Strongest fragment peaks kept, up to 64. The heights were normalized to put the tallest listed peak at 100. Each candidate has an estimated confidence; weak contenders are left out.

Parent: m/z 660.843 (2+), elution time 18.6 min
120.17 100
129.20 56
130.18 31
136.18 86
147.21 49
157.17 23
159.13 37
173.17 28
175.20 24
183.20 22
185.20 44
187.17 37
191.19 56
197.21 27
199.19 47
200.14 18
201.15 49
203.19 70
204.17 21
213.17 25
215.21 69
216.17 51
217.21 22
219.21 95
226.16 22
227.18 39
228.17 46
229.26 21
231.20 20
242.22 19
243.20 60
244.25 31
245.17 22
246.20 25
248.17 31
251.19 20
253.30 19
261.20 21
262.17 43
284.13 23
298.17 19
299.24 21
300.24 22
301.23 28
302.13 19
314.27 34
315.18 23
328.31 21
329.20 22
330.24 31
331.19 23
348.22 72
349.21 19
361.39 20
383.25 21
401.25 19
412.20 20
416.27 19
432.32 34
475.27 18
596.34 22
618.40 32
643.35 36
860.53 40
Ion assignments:
* 147.21 = y(1)
* 248.17 = y(2)
* 361.39 = y(3)
* 432.32 = y(4)
* 618.40 = y(6)
* 860.53 = y(8)
* 219.21 = b(2)
* 348.22 = b(3)
* 129.20 = y(1)-H2O
* 231.20 = y(2)-NH3
* 201.15 = b(2)-H2O
* 330.24 = b(3)-H2O
* 191.19 = a(2)
Candidates, best first: {"FAEINQGEAITK": 0.99}
Modifications: none; Calculated monoisotopic mass: 1319.6721 Da; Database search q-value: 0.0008; Neutral mass: 1319.671 Da; Cleavage: one end was not made by the enzyme; Order taken from the database: F1-A2, N5-Q6, G7-E8

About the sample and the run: The sample was obtained from Apis mellifera. Sample details: material: hemocytes; extract: cell-surface tryptic shaving peptides. Cleaved with trypsin. Which instrument and fragmentation? Orbitrap Exploris 240 and HCD. Fragment tolerance: 0.5 m/z.